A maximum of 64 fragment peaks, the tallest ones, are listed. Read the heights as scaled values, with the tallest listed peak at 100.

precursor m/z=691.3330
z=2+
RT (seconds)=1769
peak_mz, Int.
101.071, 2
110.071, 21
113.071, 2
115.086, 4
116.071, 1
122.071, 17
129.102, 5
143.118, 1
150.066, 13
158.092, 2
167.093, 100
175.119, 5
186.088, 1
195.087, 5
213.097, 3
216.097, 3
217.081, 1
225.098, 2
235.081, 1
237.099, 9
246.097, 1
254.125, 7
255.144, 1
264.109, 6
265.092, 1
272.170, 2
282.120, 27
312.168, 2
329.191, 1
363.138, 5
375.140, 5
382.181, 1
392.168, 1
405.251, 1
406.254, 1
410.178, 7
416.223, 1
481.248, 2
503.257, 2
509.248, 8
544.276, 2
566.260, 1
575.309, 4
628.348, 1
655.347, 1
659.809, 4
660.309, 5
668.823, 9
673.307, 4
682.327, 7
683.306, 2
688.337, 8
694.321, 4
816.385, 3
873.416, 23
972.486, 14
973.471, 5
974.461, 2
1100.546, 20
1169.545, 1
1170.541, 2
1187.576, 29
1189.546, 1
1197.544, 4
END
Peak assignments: 175.119 y1 +R, 272.170 y2 +P, 329.191 y3 +G, 416.223 y4 +S, 503.257 y5 +S, 688.337 y7 +GQ, 873.416 y9 +GQ, 972.486 y10 +V, 1100.546 y11 +Q, 1187.576 y12 +S, 195.087 b1 +(+57.02)-H, 282.120 b2 +S, 410.178 b3 +Q, 509.248 b4 +V, 694.321 b6 +GQ, 158.092 y1-NH3, 255.144 y2-NH3, 312.168 y3-NH3, 1170.541 y12-NH3, 264.109 b2-H2O, 392.168 b3-H2O, 167.093 a1, 254.125 a2, 382.181 a3, 481.248 a4, 682.327 p-H2O++, 186.088 internal-GQ, 216.097 internal-SQ, 101.071 imm. Q, 110.071 imm. H
Best hit: (+57.02)-HSQVGQGQSSGPR
Match probability: 0.50
Not ruled out: H(+57.02)SQVGQGQSSGPR, probability 0.35
The doubt is over which residue is modified.
Protein: Filaggrin (FLG, P20930)

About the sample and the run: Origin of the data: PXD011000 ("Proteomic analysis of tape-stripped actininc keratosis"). Organism: Homo sapiens. Recorded for this sample: material: skin stratum corneum (tape strip); clinical group: normal skin. Peptides were produced with trypsin as the protease. Instrument: Q Exactive; fragmentation: HCD.